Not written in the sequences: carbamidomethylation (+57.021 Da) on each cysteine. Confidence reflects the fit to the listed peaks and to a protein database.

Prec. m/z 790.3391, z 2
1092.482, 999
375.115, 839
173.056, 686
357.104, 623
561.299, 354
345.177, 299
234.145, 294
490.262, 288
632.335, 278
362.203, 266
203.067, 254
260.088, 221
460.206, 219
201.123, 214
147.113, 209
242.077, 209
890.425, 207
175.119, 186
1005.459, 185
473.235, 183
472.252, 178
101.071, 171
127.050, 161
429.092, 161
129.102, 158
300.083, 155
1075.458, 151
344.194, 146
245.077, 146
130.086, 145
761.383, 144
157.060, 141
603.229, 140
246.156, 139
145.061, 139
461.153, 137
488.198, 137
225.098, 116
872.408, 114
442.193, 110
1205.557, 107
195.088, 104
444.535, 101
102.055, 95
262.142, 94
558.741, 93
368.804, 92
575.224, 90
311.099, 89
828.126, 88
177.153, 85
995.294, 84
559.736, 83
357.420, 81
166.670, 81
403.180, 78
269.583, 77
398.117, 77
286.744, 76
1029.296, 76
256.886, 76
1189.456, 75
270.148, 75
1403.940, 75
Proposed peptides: {"GDSDISDEEAAQQSK": "99%"}
Elemental formula: C61H98N18O31
Precursor mass error: -0.6 ppm
Intensity explained: 73%
Cleavages seen: 12 of 14
Protein: Zinc finger CCCH domain-containing protein 13 (ZC3H13, Q5T200)
Residues: 1012-1026
Protein's organism: Homo sapiens
Ions assigned:
101.07: imm Q
102.06: imm E
129.10: y(1)-H2O
130.09: y(1)-NH3
145.06: a(2)
147.11: y(1)
173.06: b(2)
201.12: IS internal
203.07: DS internal
234.15: y(2)
242.08: b(3)-H2O
245.08: DE internal
260.09: b(3)
344.19: y(3)-H2O
345.18: y(3)-NH3
357.10: b(4)-H2O
362.20: y(3)
375.12: b(4)
403.18: SDIS internal
460.21: a(5)
461.15: SDEE internal
472.25: y(4)-H2O
473.24: y(4)-NH3
488.20: b(5)
490.26: y(4)
561.30: y(5)
632.34: y(6)
761.38: y(7)
872.41: y(8)-H2O
890.43: y(8)
1075.46: y(10)-NH3
1092.48: y(10)
1205.56: y(11)

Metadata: Sample organism: Homo sapiens. Recorded for this sample: clinical group: histologically normal; time: adult; material: adrenal gland; extract: basic reversed-phase peptide fractionation; method: basic reversed-phase fractionation, LTQ Orbitrap Velos; fraction: 05. Digested with trypsin. The fragments were produced by HCD.